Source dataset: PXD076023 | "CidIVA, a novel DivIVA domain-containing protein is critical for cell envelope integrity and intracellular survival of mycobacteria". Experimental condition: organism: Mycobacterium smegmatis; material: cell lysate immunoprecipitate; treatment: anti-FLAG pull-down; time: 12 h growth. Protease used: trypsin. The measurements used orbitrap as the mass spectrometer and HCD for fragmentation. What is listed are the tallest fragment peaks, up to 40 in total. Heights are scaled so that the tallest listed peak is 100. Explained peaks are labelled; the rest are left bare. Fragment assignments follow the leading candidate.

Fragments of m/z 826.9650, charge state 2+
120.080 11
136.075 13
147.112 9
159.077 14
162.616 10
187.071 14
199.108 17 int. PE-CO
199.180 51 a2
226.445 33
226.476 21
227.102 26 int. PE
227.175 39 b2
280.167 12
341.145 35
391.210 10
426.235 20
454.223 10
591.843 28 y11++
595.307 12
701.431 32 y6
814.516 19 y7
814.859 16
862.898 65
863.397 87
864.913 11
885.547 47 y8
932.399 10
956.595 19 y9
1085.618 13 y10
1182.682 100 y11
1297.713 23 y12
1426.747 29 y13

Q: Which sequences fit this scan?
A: LLEDPEAAITALLQR
Assignment confidence: near certain, 99%
Not ruled out: none

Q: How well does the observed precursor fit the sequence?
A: theoretical_mz=826.9645; error=+0.6 ppm.